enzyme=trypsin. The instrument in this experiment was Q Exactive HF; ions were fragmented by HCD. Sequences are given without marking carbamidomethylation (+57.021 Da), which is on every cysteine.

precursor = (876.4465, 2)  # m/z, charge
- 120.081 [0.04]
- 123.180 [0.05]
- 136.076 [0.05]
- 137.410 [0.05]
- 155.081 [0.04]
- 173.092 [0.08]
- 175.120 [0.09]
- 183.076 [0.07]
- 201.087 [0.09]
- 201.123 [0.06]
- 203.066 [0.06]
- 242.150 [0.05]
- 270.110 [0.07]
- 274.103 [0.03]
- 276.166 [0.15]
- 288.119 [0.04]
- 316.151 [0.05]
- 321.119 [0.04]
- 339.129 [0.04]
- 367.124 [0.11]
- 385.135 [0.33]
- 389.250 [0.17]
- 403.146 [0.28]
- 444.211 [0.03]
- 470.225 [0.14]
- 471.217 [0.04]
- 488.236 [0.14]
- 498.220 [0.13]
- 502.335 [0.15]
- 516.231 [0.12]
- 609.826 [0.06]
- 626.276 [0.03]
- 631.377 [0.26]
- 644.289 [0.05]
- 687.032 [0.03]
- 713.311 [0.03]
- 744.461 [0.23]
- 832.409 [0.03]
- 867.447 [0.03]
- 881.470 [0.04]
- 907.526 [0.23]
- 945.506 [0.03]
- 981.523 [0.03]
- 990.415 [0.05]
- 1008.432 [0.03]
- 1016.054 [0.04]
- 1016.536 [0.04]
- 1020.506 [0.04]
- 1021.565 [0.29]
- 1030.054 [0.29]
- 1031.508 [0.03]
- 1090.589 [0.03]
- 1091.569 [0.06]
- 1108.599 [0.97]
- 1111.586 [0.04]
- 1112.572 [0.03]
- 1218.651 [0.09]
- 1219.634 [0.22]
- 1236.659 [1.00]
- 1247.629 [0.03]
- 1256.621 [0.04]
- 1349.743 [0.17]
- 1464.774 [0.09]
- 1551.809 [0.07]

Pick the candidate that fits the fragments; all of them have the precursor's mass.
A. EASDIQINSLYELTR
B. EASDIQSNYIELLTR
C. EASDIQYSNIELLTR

B; EASDIQSNYIELLTR.

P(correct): 99%
Peak annotations:
y10 1236.659
y9 1108.599
b4-H2O 385.135
y8 1021.565
b4 403.146
y5 631.377
y6 744.461
y7 907.526
y10-NH3 1219.634
y11 1349.743
y3 389.250
y2 276.166
y4 502.335
a5 488.236
b5-H2O 498.220
b5 516.231
y10-H2O 1218.651
b2 201.087
y12 1464.774
y1 175.120
a2 173.092
b2-H2O 183.076
b3-H2O 270.110
y13 1551.809
int. SD 203.066
y10-H2O++ 609.826
y9-NH3 1091.569
imm(Y) 136.076
int. IQ 242.150
int. SDI 316.151
b6 644.289
b9-H2O 990.415
b3 288.119
int. ASD 274.103
precursor-H2O++ 867.447
b9 1008.432
int. SDIQ 444.211
b6-H2O 626.276
b7-H2O 713.311
y9-H2O 1090.589